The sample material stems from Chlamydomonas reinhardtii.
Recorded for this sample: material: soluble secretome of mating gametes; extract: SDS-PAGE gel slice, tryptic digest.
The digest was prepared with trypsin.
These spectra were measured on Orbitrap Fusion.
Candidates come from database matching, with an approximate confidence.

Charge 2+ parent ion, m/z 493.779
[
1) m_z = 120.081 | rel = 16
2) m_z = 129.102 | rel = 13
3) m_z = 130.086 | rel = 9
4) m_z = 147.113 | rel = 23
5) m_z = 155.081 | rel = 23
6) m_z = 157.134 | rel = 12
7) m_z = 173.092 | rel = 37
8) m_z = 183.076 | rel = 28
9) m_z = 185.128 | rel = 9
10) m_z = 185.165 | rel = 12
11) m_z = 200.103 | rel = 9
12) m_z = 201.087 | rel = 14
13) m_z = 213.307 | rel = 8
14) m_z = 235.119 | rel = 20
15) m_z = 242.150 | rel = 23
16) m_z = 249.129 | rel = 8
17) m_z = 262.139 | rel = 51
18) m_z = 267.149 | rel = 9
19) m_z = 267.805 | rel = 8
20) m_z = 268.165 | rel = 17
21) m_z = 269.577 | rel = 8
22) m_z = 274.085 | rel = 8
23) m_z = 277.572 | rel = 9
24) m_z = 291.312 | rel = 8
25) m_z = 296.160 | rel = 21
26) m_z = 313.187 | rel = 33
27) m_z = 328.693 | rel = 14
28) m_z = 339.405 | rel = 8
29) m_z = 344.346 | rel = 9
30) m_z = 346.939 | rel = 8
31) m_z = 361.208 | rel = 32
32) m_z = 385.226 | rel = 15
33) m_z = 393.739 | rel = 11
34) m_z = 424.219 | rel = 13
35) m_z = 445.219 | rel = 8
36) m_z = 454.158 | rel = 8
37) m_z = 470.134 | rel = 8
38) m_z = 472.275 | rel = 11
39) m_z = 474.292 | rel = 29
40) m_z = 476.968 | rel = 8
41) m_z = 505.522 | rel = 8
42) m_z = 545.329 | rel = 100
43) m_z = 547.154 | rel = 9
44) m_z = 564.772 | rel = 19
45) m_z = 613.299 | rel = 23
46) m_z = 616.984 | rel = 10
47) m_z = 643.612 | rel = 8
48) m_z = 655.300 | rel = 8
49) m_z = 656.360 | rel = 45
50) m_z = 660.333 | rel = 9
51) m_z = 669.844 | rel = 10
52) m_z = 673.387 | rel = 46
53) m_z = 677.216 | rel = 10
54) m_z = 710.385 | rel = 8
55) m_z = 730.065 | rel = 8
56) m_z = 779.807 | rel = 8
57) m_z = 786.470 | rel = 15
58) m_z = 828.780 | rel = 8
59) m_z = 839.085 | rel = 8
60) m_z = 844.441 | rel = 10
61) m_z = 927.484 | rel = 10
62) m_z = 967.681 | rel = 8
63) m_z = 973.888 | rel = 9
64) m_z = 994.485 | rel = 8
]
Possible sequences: {"EALQALVDK": "very high, 99%"}
Elemental formula: C43H75N11O15 | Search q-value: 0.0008 | Organism: Chlamydomonas reinhardtii | Observed mass: 985.543 Da | Residues the ladder does not order: E1-A2
Labelled peaks: y5 at 545.33, y2 at 262.14, y6 at 673.39, y6-NH3 at 656.36, a2 at 173.09, ALQ internal at 313.19, y3 at 361.21, y4 at 474.29, b2-H2O at 183.08, LQ internal at 242.15, y1 at 147.11, b3-H2O at 296.16, y7-NH3²⁺ at 385.23, y7 at 786.47, b2 at 201.09, y1-H2O at 129.10, b4-H2O at 424.22, AL-CO internal at 157.13, y7²⁺ at 393.74, AL internal at 185.13, QA internal at 200.10, y1-NH3 at 130.09